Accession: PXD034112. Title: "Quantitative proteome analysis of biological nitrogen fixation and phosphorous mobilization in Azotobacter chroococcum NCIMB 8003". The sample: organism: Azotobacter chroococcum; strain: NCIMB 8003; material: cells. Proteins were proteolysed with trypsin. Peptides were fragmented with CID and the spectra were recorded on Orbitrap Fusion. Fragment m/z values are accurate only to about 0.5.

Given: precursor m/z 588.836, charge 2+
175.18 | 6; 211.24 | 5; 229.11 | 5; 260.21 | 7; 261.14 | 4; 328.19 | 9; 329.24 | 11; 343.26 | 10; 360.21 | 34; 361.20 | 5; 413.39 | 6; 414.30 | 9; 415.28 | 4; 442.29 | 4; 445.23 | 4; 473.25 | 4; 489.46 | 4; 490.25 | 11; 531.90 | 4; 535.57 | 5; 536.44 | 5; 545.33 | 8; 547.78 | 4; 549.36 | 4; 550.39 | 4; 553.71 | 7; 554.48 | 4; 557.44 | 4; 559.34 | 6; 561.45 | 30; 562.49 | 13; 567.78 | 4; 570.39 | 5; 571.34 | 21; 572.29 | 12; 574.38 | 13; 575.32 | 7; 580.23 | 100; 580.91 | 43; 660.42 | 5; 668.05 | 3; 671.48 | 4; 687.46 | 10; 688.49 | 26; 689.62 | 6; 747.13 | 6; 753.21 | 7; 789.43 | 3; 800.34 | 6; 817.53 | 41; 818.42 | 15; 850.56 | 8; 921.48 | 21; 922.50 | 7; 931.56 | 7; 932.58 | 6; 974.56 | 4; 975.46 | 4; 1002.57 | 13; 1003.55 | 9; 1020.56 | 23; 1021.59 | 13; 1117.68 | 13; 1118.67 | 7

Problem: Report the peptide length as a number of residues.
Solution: Residue count: 10.

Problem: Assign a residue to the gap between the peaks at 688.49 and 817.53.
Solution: Observed 129.04, residue mass 129.04, matched to glutamate (E).

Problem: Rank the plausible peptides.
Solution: RVAYVVENAR
Confidence: 0.99

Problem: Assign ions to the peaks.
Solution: 175.18 y1 | 229.11 y2-NH3 | 343.26 y3-NH3 | 360.21 y3 | 361.20 y3 isotope | 473.25 b4-NH3 | 490.25 b4 | 570.39 y5-H2O | 571.34 b5-H2O or y5-NH3 | 580.23 precursor-H2O^2 | 660.42 a6 | 671.48 b6-NH3 | 687.46 y6 | 688.49 b6 | 689.62 b6 isotope | 817.53 b7 | 818.42 b7 isotope | 850.56 y7 | 921.48 y8 | 922.50 y8 isotope | 931.56 b8 | 974.56 a9 | 1002.57 b9 | 1020.56 y9 | 1021.59 y9 isotope

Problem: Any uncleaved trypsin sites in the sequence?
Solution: Missed cleavage count: 1; located after R1.